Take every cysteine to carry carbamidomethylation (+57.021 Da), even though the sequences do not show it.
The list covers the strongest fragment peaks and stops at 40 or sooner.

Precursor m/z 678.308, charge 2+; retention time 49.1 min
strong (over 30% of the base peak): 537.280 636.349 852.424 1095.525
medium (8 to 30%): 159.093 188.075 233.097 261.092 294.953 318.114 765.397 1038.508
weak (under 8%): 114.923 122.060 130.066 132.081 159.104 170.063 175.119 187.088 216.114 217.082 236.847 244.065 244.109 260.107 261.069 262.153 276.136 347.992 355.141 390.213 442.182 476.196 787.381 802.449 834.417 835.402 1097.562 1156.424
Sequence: MQ[+0.9840]GWSEVFQSR (99%)
Elemental formula: C59H86N16O19S; Calculated mass: 1354.5976 Da; Source protein: Cytochrome P450 7B1 (CYP7B1, O75881); Taxon: Homo sapiens; Observed mass: 1354.601 Da
Peaks accounted for:
852.424: y7
1095.525: y9
537.280: y4
636.349: y5
261.092: b2
318.114: b3
233.097: a2
765.397: y6
159.093: Imm-W
1038.508: y8
262.153: y2
216.114: internal GW-CO
244.109: internal GW
390.213: y3
175.119: y1
244.065: b2-NH3
834.417: y7-H2O
835.402: y7-NH3
217.082: internal SE
276.136: internal FQ

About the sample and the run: Species: Homo sapiens. Digestion: trypsin. Note that fragmentation was by HCD.